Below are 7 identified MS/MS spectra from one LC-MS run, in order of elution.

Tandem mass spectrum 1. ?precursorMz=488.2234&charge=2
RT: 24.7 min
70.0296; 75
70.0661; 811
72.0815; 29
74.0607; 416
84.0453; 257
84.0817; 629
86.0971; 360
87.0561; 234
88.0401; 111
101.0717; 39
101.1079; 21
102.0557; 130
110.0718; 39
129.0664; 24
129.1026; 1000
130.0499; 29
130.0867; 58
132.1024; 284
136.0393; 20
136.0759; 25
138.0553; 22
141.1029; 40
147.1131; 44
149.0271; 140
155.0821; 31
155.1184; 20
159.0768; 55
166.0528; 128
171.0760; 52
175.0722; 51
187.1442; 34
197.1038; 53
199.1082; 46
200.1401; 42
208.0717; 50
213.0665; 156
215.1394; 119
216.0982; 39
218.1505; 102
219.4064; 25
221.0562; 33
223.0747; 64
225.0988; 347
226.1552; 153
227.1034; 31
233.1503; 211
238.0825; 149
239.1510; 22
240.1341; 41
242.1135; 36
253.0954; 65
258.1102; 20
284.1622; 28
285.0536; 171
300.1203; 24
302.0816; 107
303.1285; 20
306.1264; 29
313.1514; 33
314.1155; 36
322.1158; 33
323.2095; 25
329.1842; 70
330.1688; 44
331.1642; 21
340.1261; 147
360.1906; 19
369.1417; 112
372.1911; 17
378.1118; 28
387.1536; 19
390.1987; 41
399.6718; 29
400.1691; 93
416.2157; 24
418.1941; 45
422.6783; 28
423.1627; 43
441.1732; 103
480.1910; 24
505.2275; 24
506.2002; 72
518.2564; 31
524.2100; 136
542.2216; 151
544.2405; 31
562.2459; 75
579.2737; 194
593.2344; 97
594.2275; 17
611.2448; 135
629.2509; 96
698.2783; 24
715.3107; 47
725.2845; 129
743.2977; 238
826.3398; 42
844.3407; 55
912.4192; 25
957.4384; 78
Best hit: SHDTTSNTL
Confidence: firm, 99%
Other candidates: none found
Precursor mass error: +1.8 ppm; Intensity explained: 37%; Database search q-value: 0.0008; Source protein: Caveolae-associated protein 3 (CAVIN3, Q969G5); Neutral mass: 974.432 Da
Marked peaks: 132.10 y1, 233.15 y2, 225.10 b2, 340.13 b3, 441.17 b4, 542.22 b5, 629.25 b6, 743.30 b7, 844.34 b8, 422.68 b8++, 215.14 y2-H2O, 329.18 y3-H2O, 330.17 y3-NH3, 416.22 y4-H2O, 322.12 b3-H2O, 423.16 b4-H2O, 524.21 b5-H2O, 611.24 b6-H2O, 306.13 b6-H2O++, 725.28 b7-H2O, 826.34 b8-H2O, 197.10 a2, 303.13 TSN internal, 74.06 imm T, 86.10 imm L/I, 87.06 imm N, 88.04 imm D, 110.07 imm H

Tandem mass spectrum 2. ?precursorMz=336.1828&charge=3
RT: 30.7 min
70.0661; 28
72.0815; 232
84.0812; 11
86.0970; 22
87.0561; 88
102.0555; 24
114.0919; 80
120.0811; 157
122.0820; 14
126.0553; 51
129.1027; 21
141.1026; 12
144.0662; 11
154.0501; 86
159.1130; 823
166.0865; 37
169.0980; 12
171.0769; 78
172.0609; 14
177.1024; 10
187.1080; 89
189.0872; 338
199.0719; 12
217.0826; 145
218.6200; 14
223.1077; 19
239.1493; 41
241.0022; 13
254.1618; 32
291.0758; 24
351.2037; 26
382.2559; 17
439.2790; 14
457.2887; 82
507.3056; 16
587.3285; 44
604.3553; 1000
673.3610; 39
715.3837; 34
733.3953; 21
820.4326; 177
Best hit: SVSEPRKGF
Confidence: firm, 99%
Other candidates: none found
Precursor mass error: +2.2 ppm; Intensity explained: 83%; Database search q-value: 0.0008; Source protein: Zinc transporter ZIP6 (SLC39A6, Q13433); Neutral mass: 1005.527 Da
Marked peaks: 166.09 y1, 223.11 y2, 351.20 y3, 507.31 y4, 604.36 y5, 733.40 y6, 820.43 y7, 187.11 b2, 587.33 y5-NH3, 715.38 y6-H2O, 169.10 b2-H2O, 159.11 a2, 189.09 SE-CO internal, 199.07 SE-H2O internal, 217.08 SE internal, 254.16 PR internal, 382.26 PRK internal, 439.28 PRKG internal, 70.07 imm P, 72.08 imm V, 84.08 imm K-NH3, 102.06 imm E, 120.08 imm F

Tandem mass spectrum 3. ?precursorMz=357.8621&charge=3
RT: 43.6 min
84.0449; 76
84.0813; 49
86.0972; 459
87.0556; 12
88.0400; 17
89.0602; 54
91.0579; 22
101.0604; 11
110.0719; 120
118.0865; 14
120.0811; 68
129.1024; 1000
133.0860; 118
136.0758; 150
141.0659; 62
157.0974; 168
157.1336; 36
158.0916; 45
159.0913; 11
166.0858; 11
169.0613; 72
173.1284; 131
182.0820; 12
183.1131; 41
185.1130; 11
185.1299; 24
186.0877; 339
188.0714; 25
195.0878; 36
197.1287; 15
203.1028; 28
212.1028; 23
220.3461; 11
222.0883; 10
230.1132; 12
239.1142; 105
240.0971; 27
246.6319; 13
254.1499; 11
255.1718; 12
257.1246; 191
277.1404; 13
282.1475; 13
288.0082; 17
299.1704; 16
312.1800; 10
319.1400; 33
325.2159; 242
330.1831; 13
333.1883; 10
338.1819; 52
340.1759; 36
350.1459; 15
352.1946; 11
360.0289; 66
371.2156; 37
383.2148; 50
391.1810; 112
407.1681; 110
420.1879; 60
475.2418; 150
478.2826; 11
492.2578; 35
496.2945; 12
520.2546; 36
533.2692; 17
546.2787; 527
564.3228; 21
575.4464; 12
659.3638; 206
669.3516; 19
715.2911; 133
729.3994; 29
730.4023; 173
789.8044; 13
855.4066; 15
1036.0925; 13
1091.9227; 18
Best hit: GVANALAHRY
Confidence: firm, 99%
Other candidates: none found
Precursor mass error: +2.2 ppm; Intensity explained: 61%; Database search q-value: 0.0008; Neutral mass: 1070.564 Da
Marked peaks: 182.08 y1, 338.18 y2, 475.24 y3, 546.28 y4, 659.36 y5, 330.18 y5++, 730.40 y6, 157.10 b2, 129.10 a2, 157.13 AL-CO internal, 158.09 AN-CO internal, 185.13 AL internal, 186.09 AN internal, 257.12 ANA internal, 299.17 NAL internal, 86.10 imm L/I, 87.06 imm N, 110.07 imm H, 136.08 imm Y

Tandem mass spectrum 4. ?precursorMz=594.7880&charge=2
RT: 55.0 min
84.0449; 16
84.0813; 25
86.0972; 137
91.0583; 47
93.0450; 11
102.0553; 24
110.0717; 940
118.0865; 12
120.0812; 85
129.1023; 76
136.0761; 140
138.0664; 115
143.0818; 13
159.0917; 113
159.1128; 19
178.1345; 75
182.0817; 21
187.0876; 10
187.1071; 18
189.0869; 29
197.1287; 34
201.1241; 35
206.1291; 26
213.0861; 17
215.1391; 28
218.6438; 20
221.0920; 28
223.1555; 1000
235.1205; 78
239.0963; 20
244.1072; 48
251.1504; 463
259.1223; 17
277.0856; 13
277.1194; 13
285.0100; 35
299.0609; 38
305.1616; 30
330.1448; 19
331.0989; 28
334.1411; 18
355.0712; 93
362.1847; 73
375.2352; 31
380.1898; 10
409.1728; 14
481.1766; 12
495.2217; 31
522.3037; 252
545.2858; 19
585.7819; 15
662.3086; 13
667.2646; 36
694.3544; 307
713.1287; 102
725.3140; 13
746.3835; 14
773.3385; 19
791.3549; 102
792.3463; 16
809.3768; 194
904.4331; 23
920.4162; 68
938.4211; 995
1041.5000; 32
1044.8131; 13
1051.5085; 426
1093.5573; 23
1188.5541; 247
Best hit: HIEDGDSIRF
Confidence: firm, 99%
Other candidates: none found
Precursor mass error: +3.7 ppm; Intensity explained: 74%; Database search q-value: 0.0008; Source protein: Persulfide dioxygenase ETHE1, mitochondrial (ETHE1, O95571); Neutral mass: 1187.561 Da
Marked peaks: 522.30 y4, 694.35 y6, 809.38 y7, 938.42 y8, 1051.51 y9, 251.15 b2, 380.19 b3, 495.22 b4, 667.26 b6, 334.14 b6++, 305.16 y2-NH3, 791.35 y7-H2O, 792.35 y7-NH3, 920.42 y8-H2O, 362.18 b3-H2O, 223.16 a2, 585.78 precursor-H2O++, 201.12 SI internal, 84.04 imm E-H2O, 86.10 imm L/I, 102.06 imm E, 110.07 imm H, 120.08 imm F

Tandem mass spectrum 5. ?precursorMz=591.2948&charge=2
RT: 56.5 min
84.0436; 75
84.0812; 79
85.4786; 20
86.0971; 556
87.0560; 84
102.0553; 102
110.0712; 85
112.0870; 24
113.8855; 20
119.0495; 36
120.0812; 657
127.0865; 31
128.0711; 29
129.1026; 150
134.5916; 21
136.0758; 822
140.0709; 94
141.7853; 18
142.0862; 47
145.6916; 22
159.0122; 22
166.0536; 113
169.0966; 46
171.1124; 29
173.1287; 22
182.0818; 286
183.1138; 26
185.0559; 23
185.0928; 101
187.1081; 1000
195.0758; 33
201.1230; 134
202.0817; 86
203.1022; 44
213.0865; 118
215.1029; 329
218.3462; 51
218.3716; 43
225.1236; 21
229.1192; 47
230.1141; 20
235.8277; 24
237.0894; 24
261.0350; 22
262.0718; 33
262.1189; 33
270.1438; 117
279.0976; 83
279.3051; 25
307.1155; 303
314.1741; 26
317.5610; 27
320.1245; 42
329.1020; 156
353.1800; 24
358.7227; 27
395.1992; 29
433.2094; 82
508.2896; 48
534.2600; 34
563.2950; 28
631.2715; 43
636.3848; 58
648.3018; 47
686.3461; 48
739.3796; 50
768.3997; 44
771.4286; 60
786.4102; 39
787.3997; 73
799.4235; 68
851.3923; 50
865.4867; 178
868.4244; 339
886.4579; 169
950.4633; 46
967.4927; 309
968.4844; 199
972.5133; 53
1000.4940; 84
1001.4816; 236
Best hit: DVVERSLSNY
Confidence: firm, 99%
Other candidates: none found
Precursor mass error: +2.2 ppm; Intensity explained: 55%; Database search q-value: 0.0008; Source protein: Ectonucleoside triphosphate diphosphohydrolase 1 (ENTPD1, P49961); Neutral mass: 1180.575 Da
Marked peaks: 182.08 y1, 739.38 y6, 868.42 y7, 967.49 y8, 215.10 b2, 314.17 b3, 686.35 b6, 799.42 b7, 886.46 b8, 1000.49 b9, 279.10 y2-NH3, 851.39 y7-NH3, 950.46 y8-NH3, 187.11 a2, 972.51 a9, 173.13 SL-CO internal, 183.11 SL-H2O internal, 201.12 SL internal, 202.08 SN internal, 229.12 VE internal, 84.04 imm E-H2O, 86.10 imm L/I, 87.06 imm N, 102.06 imm E, 112.09 imm R-NH3, 136.08 imm Y

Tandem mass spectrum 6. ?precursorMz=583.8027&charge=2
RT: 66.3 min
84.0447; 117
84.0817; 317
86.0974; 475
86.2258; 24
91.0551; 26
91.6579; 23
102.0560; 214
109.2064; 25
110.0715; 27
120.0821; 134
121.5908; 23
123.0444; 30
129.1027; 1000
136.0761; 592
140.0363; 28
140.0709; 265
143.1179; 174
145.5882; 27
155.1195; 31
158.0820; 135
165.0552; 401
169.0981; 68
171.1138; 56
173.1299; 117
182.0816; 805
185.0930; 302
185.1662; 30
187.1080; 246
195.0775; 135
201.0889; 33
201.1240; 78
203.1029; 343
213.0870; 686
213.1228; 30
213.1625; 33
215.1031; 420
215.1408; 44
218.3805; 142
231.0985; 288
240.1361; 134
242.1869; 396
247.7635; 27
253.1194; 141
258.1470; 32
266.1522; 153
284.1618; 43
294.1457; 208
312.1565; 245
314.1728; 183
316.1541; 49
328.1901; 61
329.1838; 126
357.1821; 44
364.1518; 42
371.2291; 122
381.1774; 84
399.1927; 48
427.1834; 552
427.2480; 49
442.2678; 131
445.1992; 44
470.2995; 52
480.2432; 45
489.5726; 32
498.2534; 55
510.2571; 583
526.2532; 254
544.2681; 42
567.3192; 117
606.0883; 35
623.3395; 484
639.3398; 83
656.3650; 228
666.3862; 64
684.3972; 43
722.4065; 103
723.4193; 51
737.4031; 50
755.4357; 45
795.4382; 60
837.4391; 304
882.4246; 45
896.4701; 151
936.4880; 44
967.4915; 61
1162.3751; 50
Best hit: ETVDVLKEAY
Confidence: firm, 99%
Other candidates: none found
Precursor mass error: +3.6 ppm; Intensity explained: 65%; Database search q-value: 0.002; Source protein: SUMO-interacting motif-containing protein 1 (SIMC1, Q8NDZ2); Neutral mass: 1165.591 Da
Marked peaks: 182.08 y1, 253.12 y2, 510.26 y4, 623.34 y5, 722.41 y6, 837.44 y7, 231.10 b2, 445.20 b4, 544.27 b5, 364.15 y3-H2O, 213.09 b2-H2O, 312.16 b3-H2O, 427.18 b4-H2O, 526.25 b5-H2O, 639.34 b6-H2O, 896.47 b8-H2O, 102.06 a1, 203.10 a2, 173.13 TV-CO internal, 185.17 VL-CO internal, 187.11 VD-CO internal, 201.09 EA internal, 201.12 TV internal, 213.16 VL internal, 215.10 VD internal, 240.14 KE-H2O internal, 242.19 LK internal, 258.15 KE internal, 314.17 VDV internal, 316.15 TVD internal, 328.19 DVL internal, 329.18 KEA internal, 371.23 LKE internal, 442.27 LKEA internal, 470.30 VLKE internal, 84.04 imm E-H2O, 84.08 imm K-NH3, 86.10 imm L/I, 136.08 imm Y

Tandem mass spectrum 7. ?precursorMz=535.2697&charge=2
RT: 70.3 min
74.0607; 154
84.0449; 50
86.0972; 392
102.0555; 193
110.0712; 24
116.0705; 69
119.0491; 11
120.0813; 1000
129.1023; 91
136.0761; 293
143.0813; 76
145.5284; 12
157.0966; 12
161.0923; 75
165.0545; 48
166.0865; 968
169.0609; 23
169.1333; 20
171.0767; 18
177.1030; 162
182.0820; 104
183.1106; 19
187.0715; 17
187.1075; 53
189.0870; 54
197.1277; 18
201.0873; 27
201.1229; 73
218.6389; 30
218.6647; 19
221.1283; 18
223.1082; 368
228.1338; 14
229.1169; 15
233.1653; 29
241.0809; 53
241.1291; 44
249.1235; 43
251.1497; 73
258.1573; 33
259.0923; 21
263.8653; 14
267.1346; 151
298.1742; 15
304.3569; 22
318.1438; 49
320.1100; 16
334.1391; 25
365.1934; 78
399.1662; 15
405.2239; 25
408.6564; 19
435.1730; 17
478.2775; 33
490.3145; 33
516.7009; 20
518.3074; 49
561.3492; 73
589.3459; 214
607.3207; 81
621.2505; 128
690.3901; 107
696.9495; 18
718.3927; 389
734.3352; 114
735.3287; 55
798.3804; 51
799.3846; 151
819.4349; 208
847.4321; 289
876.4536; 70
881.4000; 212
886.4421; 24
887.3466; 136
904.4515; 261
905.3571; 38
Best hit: TRFLAEEGF
Confidence: firm, 99%
Other candidates: none found
Precursor mass error: +0.8 ppm; Intensity explained: 64%; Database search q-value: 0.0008; Source protein: Dolichyl-diphosphooligosaccharide--protein glycosyltransferase subunit STT3A (STT3A, P46977); Neutral mass: 1068.525 Da
Marked peaks: 166.09 y1, 223.11 y2, 258.16 b2, 405.22 b3, 518.31 b4, 589.35 b5, 718.39 b6, 847.43 b7, 904.45 b8, 334.14 y3-H2O, 241.13 b2-NH3, 886.44 b8-H2O, 74.06 a1, 490.31 a4, 561.35 a5, 690.39 a6, 819.43 a7, 876.45 a8, 169.06 EG-H2O internal, 187.07 EG internal, 201.09 AE internal, 241.08 EE-H2O internal, 259.09 EE internal, 84.04 imm E-H2O, 86.10 imm L/I, 102.06 imm E, 120.08 imm F

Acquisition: The origin of the sample is Homo sapiens. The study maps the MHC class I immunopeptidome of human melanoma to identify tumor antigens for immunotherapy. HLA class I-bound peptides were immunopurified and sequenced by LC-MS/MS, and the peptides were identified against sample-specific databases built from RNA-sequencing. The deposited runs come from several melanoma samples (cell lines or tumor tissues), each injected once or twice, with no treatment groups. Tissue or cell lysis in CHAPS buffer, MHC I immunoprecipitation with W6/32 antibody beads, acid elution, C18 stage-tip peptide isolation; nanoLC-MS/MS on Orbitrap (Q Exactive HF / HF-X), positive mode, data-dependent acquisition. Conditions of this sample: extract: MHC class I immunoprecipitated peptides. Enzyme: none (no digestion step).